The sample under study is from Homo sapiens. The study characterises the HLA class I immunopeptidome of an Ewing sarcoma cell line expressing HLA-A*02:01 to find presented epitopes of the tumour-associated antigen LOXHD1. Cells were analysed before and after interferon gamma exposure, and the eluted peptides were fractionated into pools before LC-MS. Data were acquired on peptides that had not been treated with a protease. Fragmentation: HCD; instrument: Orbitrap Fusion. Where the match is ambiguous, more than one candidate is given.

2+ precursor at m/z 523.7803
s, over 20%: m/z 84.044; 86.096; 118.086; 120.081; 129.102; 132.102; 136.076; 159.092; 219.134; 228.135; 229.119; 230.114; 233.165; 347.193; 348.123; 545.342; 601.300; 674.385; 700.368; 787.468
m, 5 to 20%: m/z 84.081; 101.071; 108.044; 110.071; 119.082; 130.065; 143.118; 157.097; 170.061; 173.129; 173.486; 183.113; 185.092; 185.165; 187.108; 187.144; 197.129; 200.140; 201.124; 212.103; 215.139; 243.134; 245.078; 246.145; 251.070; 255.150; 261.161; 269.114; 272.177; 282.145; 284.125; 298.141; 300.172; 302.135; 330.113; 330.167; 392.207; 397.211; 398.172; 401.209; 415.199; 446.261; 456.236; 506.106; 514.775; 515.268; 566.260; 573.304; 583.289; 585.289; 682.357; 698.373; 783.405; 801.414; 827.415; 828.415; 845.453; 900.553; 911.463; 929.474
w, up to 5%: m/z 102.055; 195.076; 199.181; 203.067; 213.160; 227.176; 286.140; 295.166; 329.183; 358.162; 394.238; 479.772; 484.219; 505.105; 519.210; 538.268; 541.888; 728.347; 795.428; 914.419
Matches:
#1 WLDSVVTQV [99%]
Theoretical neutral mass: 1045.5444 Da
Bonds covered: 6 of 8
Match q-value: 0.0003
Protein's organism: Homo sapiens
Order not shown by the fragments: W1-L2, S4-V5
What each peak is:
84.044,Imm-Q-17
86.096,Imm-L/I
101.071,Imm-Q
118.086,y1
159.092,Imm-W
228.135,y2-18
229.119,y2-17
246.145,y2
272.177,a2
284.125,int DSV-18
300.172,b2
302.135,int DSV
329.183,y3-18
330.167,y3-17
347.193,y3
415.199,b3
446.261,y4
484.219,b4-18
514.775,p-18^2+
515.268,p-17^2+
573.304,a5
583.289,b5-18
601.300,b5
682.357,b6-18
700.368,b6
783.405,b7-18
801.414,b7
911.463,b8-18
929.474,b8